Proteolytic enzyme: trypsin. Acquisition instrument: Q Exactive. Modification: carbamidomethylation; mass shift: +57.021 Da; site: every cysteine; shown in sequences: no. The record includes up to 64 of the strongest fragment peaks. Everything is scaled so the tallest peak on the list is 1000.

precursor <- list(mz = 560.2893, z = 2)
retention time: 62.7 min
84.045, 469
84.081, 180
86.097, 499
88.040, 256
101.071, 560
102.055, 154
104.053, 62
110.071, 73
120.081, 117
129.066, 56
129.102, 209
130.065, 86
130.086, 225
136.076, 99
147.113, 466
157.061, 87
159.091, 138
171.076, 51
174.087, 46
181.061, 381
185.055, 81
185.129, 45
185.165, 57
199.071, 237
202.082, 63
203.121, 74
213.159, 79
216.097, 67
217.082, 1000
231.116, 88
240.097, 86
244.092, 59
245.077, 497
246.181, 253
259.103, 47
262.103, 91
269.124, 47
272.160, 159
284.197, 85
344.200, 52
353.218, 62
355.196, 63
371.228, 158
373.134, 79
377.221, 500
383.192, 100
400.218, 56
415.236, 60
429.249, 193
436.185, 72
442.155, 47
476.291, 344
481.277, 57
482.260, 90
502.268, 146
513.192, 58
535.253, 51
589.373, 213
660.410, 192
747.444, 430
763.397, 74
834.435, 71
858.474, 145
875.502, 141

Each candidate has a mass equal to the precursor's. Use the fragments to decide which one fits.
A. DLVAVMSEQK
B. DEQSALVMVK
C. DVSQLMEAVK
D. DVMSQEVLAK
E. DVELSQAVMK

Answer B: DEQSALVMVK. How many b and y ions does each candidate match? 1 for A, 10 for B, 2 for C, 2 for D and 2 for E.

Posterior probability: 99%
Labelled peaks:
217.082,a2
101.071,imm Q
377.221,y3
86.097,imm L/I
245.077,b2
84.045,imm E-H2O
147.113,y1
747.444,y7
476.291,y4
88.040,a1
246.181,y2
130.086,y1-NH3
589.373,y5
129.102,y1-H2O
429.249,y8-H2O++
660.410,y6
84.081,imm K-NH3
272.160,int(SAL)
371.228,int(SALV)
102.055,imm E
858.474,y8-NH3
875.502,y8
231.116,int(VM)
284.197,int(ALV)
373.134,b3
213.159,int(LV)
203.121,int(VM-CO)
216.097,int(QS)
104.053,imm M
415.236,int(ALVM)
513.192,b5-H2O
185.165,int(LV-CO)
400.218,int(QSAL)
344.200,int(LVM)
442.155,b4-H2O
185.129,int(AL)